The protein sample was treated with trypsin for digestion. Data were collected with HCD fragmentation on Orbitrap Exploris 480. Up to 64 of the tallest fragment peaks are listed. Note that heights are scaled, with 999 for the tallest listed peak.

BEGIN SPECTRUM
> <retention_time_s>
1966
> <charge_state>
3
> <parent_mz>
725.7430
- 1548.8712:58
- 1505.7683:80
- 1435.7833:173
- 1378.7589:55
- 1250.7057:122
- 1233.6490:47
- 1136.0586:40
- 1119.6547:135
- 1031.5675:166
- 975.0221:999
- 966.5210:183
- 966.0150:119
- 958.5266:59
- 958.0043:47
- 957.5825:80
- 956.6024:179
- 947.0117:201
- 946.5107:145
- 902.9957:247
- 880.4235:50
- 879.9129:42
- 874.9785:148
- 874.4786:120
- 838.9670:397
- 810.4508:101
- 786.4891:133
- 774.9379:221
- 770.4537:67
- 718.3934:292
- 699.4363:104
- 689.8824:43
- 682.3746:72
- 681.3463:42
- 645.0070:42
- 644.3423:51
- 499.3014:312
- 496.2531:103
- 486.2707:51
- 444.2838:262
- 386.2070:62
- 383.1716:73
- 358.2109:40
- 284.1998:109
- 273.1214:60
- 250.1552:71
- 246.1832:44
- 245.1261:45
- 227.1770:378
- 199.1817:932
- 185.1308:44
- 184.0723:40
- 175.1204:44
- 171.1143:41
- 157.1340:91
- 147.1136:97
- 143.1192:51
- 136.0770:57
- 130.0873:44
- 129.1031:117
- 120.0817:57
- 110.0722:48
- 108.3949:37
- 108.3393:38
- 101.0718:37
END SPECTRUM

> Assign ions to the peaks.
975.0221 -> y20²⁺ | 199.1817 -> a2 | 838.9670 -> y16²⁺ | 227.1770 -> b2 | 718.3934 -> y13²⁺ | 444.2838 -> y4 | 902.9957 -> y18²⁺ | 774.9379 -> y14²⁺ | 947.0117 -> y19²⁺ 13C | 966.5210 -> y20-H2O²⁺ 13C | 956.6024 -> y9 | 1435.7833 -> y13 | 1031.5675 -> y21²⁺ | 874.9785 -> y17²⁺ 13C | 946.5107 -> y19²⁺ | 1119.6547 -> y10 | 786.4891 -> y7 | 1250.7057 -> y11 | 874.4786 -> y17²⁺ | 966.0150 -> y20-H2O²⁺ | 129.1031 -> y1-H2O | 284.1998 -> b3 | 810.4508 -> y15²⁺ | 147.1136 -> y1 | 157.1340 -> internal-AL-CO | 273.1214 -> internal-GSGA | 1548.8712 -> y14 | 136.0770 -> Y immonium | 1378.7589 -> y12 | 143.1192 -> internal-LG-CO | 246.1832 -> y2 | 130.0873 -> y1-NH3 | 185.1308 -> internal-AL | 689.8824 -> y12²⁺ | 171.1143 -> internal-LG | 101.0718 -> Q immonium

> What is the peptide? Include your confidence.
ILGSGAGALGQMYGLSRVPTVK
Conf.: 99%

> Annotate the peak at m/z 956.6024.
At m/z 956.6024: y9, corresponding to the last 9 residues (GLSRVPTVK), charge 1+.

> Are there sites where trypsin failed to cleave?
The number of missed sites is 1: after R17.